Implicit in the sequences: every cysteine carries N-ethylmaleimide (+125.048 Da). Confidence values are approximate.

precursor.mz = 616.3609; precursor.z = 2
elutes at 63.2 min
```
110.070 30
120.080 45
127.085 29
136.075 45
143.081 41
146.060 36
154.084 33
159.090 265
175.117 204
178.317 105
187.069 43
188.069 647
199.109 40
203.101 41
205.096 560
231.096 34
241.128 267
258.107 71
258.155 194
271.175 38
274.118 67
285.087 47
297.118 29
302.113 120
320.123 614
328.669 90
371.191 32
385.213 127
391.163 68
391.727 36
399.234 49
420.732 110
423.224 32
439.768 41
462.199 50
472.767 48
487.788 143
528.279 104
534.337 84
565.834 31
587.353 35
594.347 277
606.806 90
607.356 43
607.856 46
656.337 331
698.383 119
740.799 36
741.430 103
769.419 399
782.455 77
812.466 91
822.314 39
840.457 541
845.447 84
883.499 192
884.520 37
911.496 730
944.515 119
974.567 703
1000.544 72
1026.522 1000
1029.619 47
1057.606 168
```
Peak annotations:
mz,ion
974.567,y8+
241.128,b2-NH3+
175.117,y1+
258.155,b2+
1057.606,b9+
487.788,y8++
698.383,b6+
944.515,b8+
845.447,b7+
534.337,y4+
472.767,b8++
607.856,prec-NH3++
120.080,Imm-F
607.356,prec-H2O++
271.175,y2-NH3+
423.224,b7++
565.834,y9++
Suggested sequence: TRPTLEFVIR - 0.99
Theoretical neutral mass: 1230.7085 Da
Backbone bonds with an ion: 6 of 9
Precursor neutral mass: 1230.707 Da
Termini: one end was not made by the enzyme

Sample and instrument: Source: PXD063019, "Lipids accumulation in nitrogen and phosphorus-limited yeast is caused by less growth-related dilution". Species in the dataset: Yarrowia lipolytica and Rhodotorula toruloides. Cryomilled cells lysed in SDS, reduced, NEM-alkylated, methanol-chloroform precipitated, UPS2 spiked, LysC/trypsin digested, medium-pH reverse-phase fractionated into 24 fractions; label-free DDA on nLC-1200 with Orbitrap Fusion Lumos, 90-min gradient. Experimental condition: strain: IFO0880; material: cells; method: label-free data-dependent acquisition, Orbitrap Fusion Lumos. The peptides come from proteins digested with trypsin. Fragmentation | HCD.